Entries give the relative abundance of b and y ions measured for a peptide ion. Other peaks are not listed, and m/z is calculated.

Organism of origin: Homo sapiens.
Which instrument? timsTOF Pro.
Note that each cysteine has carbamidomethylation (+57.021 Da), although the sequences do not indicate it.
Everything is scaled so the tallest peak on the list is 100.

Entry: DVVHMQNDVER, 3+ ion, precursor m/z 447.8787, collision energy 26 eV
215.103 ... 32 b2
304.162 ... 22 y2
403.230 ... 100 y3
451.230 ... 64 b4
514.733 ... 51 y8++
518.257 ... 33 y4
564.267 ... 47 y9++
582.270 ... 23 b5
632.300 ... 43 y5
710.329 ... 38 b6
760.358 ... 33 y6
891.399 ... 42 y7
939.399 ... 28 b8
1028.458 ... 35 y8

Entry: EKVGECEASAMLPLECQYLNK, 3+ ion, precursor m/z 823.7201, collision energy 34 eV
261.156 ... 31 y2
413.200 ... 77 y6++
452.197 ... 38 b8++
477.721 ... 35 y7++
495.713 ... 41 b9++
531.232 ... 55 b10++
537.303 ... 47 y4
543.277 ... 29 b5
582.790 ... 100 y9++
596.752 ... 55 b11++
639.332 ... 45 y10++
653.294 ... 50 b12++
665.362 ... 29 y5
701.821 ... 95 b13++
740.370 ... 66 y12++
825.392 ... 47 y6
832.351 ... 27 b7
954.435 ... 35 y7
990.420 ... 23 b9
1048.460 ... 38 b18++
1061.457 ... 72 b10
1067.519 ... 34 y8
1164.572 ... 31 y9
1192.497 ... 21 b11
1277.656 ... 40 y10
1305.581 ... 40 b12
1408.696 ... 40 y11

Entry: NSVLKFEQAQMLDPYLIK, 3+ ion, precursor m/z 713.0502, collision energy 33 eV
317.202 ... 58 y5++
414.235 ... 70 b4
496.778 ... 7 y8++
509.272 ... 100 b9++
573.301 ... 96 b10++
633.397 ... 48 y5
724.876 ... 41 y12++
748.424 ... 34 y6
818.441 ... 70 b7
861.508 ... 46 y7
862.458 ... 81 y14++
919.000 ... 45 y15++
946.499 ... 17 b8
968.534 ... 53 y16++
992.549 ... 17 y8
1017.536 ... 45 b9

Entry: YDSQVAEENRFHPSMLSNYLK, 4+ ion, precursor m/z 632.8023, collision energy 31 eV
260.197 ... 81 y2
269.155 ... 49 y4++
279.098 ... 45 b2
366.130 ... 41 b3
423.260 ... 35 y3
494.188 ... 48 b4
526.776 ... 70 y9++
537.303 ... 56 y4
595.305 ... 65 y10++
596.765 ... 100 b10++
624.335 ... 41 y5
737.419 ... 38 y6
793.336 ... 49 b7
803.912 ... 48 y13++
868.433 ... 57 y14++
868.460 ... 74 y7
932.954 ... 29 y15++
952.933 ... 26 b16++
955.492 ... 61 y8
968.473 ... 51 y16++
996.449 ... 30 b17++
1018.007 ... 58 y17++
1052.544 ... 36 y9
1053.471 ... 30 b18++
1339.591 ... 7 b11

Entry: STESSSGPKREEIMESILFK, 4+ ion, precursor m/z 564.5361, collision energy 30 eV
294.181 ... 84 y2
318.130 ... 78 b3
407.265 ... 66 y3
434.236 ... 100 y7++
520.349 ... 46 y4
607.381 ... 95 y5
736.424 ... 57 y6
810.445 ... 79 y13++
838.956 ... 90 y14++
867.464 ... 52 y7
882.472 ... 62 y15++
925.988 ... 29 y16++
969.504 ... 56 y17++
980.549 ... 54 y8

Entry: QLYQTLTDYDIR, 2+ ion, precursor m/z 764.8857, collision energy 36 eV
242.150 ... 64 b2
288.203 ... 100 y2
403.230 ... 17 y3
405.213 ... 55 b3
533.272 ... 32 b4
566.293 ... 69 y4
634.320 ... 63 b5
681.320 ... 30 y5
747.404 ... 11 b6
782.368 ... 82 y6
848.451 ... 24 b7
895.452 ... 33 y7
996.500 ... 24 y8
1124.558 ... 28 y9
1126.542 ... 31 b9
1287.622 ... 25 y10

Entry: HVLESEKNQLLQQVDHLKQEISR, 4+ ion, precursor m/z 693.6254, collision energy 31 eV
237.135 ... 60 b2
240.134 ... 70 b4++
350.219 ... 53 b3
380.719 ... 50 y6++
437.261 ... 50 y7++
479.261 ... 19 b4
504.278 ... 75 y4
505.791 ... 42 y8++
533.270 ... 59 b9++
563.304 ... 52 y9++
566.293 ... 36 b5
589.812 ... 46 b10++
612.838 ... 89 y10++
632.336 ... 41 y5
695.336 ... 46 b6
740.897 ... 51 y12++
760.431 ... 100 y6
797.439 ... 76 y13++
823.431 ... 46 b7
853.981 ... 72 y14++
873.515 ... 55 y7
881.460 ... 70 b15++
918.010 ... 40 y15++
949.990 ... 51 b16++
975.032 ... 53 y16++
1010.574 ... 31 y8
1125.601 ... 37 y9
1224.670 ... 38 y10

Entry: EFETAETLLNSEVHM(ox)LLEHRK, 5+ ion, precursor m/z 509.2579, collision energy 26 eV
406.161 ... 64 b3
440.273 ... 71 y3
507.209 ... 58 b4
569.315 ... 61 y4
654.348 ... 63 y10++
682.399 ... 62 y5
697.864 ... 100 y11++
707.288 ... 56 b6

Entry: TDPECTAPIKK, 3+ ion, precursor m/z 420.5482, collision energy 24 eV
217.082 ... 35 b2
243.176 ... 64 y4++
275.208 ... 28 y2
388.292 ... 31 y3
443.177 ... 28 b4
485.345 ... 61 y4
522.281 ... 100 y9++
556.382 ... 25 y5
603.208 ... 37 b5
657.429 ... 32 y6
817.460 ... 34 y7
946.503 ... 37 y8

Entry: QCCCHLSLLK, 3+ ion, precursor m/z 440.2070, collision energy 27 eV
260.197 ... 93 y2
355.732 ... 18 y6++
373.281 ... 40 y3
373.612 ... 100 b5++
435.747 ... 94 y7++
449.127 ... 98 b3
460.313 ... 75 y4
515.762 ... 86 y8++
573.397 ... 63 y5
595.778 ... 85 y9++
609.158 ... 72 b4
710.456 ... 90 y6
870.487 ... 8 y7

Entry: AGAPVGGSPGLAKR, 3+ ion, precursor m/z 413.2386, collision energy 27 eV
321.208 ... 100 y6++
374.251 ... 60 y3
393.235 ... 77 y8++
544.357 ... 60 y5
641.409 ... 60 y6
785.463 ... 42 y8
842.484 ... 36 y9
941.553 ... 25 y10

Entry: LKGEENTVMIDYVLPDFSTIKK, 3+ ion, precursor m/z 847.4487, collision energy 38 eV
242.186 ... 63 b2
275.208 ... 40 y2
388.292 ... 24 y3
468.263 ... 70 y8++
501.750 ... 100 b9++
524.805 ... 83 y9++
576.372 ... 33 y5
615.805 ... 66 b11++
655.871 ... 53 y11++
697.337 ... 76 b12++
723.440 ... 45 y6
746.871 ... 47 b13++
772.384 ... 40 b7
803.413 ... 34 b14++
835.447 ... 32 y14++
838.467 ... 16 y7
871.452 ... 43 b8
909.453 ... 42 b16++
935.505 ... 56 y16++
935.520 ... 74 y8
1002.492 ... 77 b9
1026.503 ... 24 b18++
1048.604 ... 36 y9
1147.672 ... 37 y10
1150.080 ... 44 y20++
1230.604 ... 32 b11
1310.735 ... 24 y11

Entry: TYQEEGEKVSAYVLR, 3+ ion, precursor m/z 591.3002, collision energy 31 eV
265.118 ... 25 b2
550.335 ... 27 y4
621.372 ... 5 y5
625.841 ... 76 y11++
690.362 ... 71 y12++
708.404 ... 100 y6
807.472 ... 9 y7

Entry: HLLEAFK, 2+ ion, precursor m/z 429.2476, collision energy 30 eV
251.150 ... 100 b2
294.181 ... 89 y2
364.234 ... 96 b3
365.218 ... 52 y3
493.277 ... 99 b4
494.261 ... 18 y4
564.314 ... 86 b5
607.345 ... 39 y5
711.382 ... 64 b6
720.429 ... 51 y6